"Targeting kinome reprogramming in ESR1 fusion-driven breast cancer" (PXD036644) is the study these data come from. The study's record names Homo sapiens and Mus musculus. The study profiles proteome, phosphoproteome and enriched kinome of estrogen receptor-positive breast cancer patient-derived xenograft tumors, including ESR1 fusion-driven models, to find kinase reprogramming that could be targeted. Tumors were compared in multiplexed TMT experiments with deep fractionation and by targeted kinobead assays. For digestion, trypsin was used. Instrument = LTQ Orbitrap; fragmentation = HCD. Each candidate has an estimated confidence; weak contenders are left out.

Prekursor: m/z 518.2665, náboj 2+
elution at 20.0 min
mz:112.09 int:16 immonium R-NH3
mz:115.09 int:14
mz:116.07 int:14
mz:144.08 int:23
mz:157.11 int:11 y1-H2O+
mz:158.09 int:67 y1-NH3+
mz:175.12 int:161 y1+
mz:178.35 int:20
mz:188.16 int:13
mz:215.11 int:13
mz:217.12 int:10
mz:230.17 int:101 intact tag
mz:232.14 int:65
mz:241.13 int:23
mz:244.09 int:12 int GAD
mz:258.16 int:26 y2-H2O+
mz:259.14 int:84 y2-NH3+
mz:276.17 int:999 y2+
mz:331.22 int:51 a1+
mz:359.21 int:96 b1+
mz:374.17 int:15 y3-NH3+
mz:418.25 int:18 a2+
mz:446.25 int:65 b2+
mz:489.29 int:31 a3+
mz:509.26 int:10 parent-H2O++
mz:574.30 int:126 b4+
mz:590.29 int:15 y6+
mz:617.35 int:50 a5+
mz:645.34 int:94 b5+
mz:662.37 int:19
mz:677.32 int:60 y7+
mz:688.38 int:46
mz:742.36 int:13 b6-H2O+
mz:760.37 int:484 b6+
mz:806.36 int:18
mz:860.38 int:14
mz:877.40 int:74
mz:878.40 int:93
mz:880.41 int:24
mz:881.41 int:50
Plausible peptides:
  [+229.1629]-ESAGADTR, probability 0.98
PTMs: a TMT 6/10/11-plex tag on the N-terminus
Elemental formula: C38[13C]4H71N12[15N]O17
Cleavages seen: 6 of 7
Source protein: NADH dehydrogenase [ubiquinone] iron-sulfur protein 3, mitochondrial (NDUFS3, O75489)
Protein positions: 37-44
Observed mass: 1034.518 Da
Order not fixed by the main ion series: A3-G4